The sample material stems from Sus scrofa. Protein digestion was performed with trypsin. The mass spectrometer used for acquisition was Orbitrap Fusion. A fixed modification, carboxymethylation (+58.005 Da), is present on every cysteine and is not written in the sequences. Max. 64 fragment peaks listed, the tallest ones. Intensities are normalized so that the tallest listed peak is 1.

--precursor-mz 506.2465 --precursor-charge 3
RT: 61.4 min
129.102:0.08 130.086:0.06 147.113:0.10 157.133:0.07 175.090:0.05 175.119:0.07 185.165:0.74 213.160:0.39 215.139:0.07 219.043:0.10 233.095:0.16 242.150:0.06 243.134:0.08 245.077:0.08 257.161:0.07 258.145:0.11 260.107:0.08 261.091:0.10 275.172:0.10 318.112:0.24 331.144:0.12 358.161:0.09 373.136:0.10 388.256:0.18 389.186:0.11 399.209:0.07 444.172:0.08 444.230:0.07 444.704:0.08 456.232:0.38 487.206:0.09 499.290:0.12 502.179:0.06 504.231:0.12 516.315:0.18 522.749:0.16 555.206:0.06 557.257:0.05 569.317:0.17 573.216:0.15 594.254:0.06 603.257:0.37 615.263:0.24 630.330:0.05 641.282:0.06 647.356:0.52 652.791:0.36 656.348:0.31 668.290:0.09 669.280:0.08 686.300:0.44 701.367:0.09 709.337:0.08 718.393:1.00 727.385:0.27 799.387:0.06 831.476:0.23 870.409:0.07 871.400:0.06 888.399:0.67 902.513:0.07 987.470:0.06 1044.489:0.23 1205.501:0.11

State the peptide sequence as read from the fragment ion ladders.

Precursor at m/z 506.2465 and 3+, hence neutral mass 1515.718 Da.

The y ladder begins at 19.018 (water plus a proton) and is read from the C-terminus:
y1 175.119: +156.101 = R
y3 399.209: +224.090 = a gap (could be H + S, in either order)
y4 456.232: +57.023 = G
y5 569.317: +113.085 = L/I
y6 656.348: +87.031 = S
y7 727.385: +71.037 = A
y8 888.399: +161.014 = C(+58.01)
y9 987.470: +99.071 = V
y10 1044.489: +57.019 = G
y11 1205.501: +161.012 = C(+58.01)
Final y -> MH+: 311.22 = a stretch of undetermined residues

Together the steps give <gap 311.22>CGVCASLG<gap 224.090>R, with each open stretch written as its mass. L = Leu or Ile.

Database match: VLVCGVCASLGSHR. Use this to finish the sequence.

VLV weighs 311.221, for the gap of 311.22.
SH weighs 224.091, for the gap of 224.090.
Total: 1515.717 Da calculated, 1515.718 Da from the precursor.

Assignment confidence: 99%
Ion assignments: a_2 185.165, y_8 888.399, b_2 213.160, y_4 456.232, y_11(2+) 603.257, y_12(2+) 652.791, y_6 656.348, y_7 727.385, int. VCG 318.112, y_10 1044.489, y_5 569.317, y_10(2+) 522.749, int. VC-CO 233.095, int. SLG 258.145, y_11 1205.501, int. CG 219.043, int. VC 261.091, y_8(2+) 444.704, y_13(2+) 709.337, y_1 175.119, y_3 399.209, y_11-H2O(2+) 594.254, y_9 987.470
Probably co-isolated: IEDEQALAMQLQK/3 at m/z 506.26, with y_1 147.113, b_2 243.134, y_2 275.172, b_3 358.161, y_3 388.256, b_4 487.206, y_4 516.315, b_5 615.263, y_5 647.356, b_6 686.300, y_6 718.393, b_7 799.387, y_7 831.476, y_8 902.513